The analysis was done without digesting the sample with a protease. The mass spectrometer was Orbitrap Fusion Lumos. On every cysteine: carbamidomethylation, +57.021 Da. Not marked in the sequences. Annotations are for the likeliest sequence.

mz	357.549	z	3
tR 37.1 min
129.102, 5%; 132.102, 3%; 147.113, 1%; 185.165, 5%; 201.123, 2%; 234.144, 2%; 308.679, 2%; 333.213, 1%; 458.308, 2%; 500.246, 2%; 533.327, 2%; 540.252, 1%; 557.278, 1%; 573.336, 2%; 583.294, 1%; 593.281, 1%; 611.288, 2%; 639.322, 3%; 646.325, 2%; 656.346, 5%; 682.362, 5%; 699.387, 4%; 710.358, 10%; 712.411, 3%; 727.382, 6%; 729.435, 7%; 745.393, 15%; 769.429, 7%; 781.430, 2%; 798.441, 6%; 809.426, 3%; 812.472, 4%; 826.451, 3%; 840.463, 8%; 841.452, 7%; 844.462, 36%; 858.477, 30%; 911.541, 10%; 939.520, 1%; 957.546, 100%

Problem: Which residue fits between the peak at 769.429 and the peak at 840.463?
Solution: Measured gap 71.034 versus residue mass 71.037: a match to alanine (A).

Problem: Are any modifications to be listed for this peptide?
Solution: No reportable modification.

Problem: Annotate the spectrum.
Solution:
957.546 → y8
858.477 → y7
840.463 → b7
769.429 → b6
729.435 → y6
841.452 → y7-NH3
185.165 → a2
812.472 → a7
132.102 → y1
712.411 → y6-NH3
458.308 → y4
573.336 → y5
500.246 → internal VERD
557.278 → internal ERDR

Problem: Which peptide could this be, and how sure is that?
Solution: LVERDRAVL, probability 99%